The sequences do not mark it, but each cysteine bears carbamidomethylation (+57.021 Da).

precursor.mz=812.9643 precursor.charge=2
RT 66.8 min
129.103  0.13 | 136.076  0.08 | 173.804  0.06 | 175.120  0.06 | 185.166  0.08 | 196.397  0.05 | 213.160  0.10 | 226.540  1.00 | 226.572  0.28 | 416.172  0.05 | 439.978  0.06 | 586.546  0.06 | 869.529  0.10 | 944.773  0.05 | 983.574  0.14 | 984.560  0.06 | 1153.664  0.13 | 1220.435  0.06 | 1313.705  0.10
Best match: IVVCGLNGPIVTQVR (prob. 90%)
Mods: only the fixed ones | Matched intensity: 27% | Bonds covered: 6 of 14 | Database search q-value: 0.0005 | Neutral mass: 1623.914 Da
Fragment ions:
983.574 → y9
1153.664 → y11
213.160 → b2
869.529 → y8
1313.705 → y12
185.166 → a2
175.120 → y1

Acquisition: Source organism: Fomitopsis pinicola. Peptides were produced with trypsin as the protease. The instrument in this experiment was Orbitrap Exploris 480.